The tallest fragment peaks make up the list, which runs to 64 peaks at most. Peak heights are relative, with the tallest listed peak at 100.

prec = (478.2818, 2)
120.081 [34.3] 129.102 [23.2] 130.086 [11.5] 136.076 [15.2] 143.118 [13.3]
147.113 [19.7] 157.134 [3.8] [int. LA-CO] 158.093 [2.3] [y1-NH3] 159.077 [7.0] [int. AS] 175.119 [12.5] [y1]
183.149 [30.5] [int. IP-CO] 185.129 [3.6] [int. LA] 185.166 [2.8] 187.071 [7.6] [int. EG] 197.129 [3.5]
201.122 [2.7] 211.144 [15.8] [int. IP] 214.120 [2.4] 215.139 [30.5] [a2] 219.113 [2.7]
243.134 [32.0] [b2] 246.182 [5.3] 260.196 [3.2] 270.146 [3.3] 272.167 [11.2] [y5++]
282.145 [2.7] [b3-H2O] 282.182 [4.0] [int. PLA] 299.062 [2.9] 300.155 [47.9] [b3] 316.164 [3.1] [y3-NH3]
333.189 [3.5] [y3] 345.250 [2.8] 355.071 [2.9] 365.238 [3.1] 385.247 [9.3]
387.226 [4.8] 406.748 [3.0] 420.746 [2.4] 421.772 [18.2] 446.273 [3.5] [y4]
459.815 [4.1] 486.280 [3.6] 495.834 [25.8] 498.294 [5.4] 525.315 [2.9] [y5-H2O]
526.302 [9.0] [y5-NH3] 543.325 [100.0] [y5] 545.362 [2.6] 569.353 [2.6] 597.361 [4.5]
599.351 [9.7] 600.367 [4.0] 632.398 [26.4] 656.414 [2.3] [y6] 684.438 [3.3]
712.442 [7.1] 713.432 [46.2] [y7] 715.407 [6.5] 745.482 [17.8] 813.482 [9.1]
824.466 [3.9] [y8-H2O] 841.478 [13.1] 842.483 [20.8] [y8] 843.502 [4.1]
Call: LEGIPLASR (very high)
Molecular formula: C42H74N12O13
Monoisotopic mass: 954.5498 Da
Error: -0.8 ppm
Matched intensity: 54%
Bonds covered: 7 of 8
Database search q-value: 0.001
Observed mass: 954.549 Da

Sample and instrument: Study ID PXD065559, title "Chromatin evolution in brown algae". Recorded for this sample: organism: Undaria pinnatifida; medium: Provasoli enriched seawater; extract: acid-extracted histones, in-gel trypsin digest; method: Orbitrap Astral, data-dependent acquisition. Digestion was done with trypsin. Spectra were acquired by HCD fragmentation.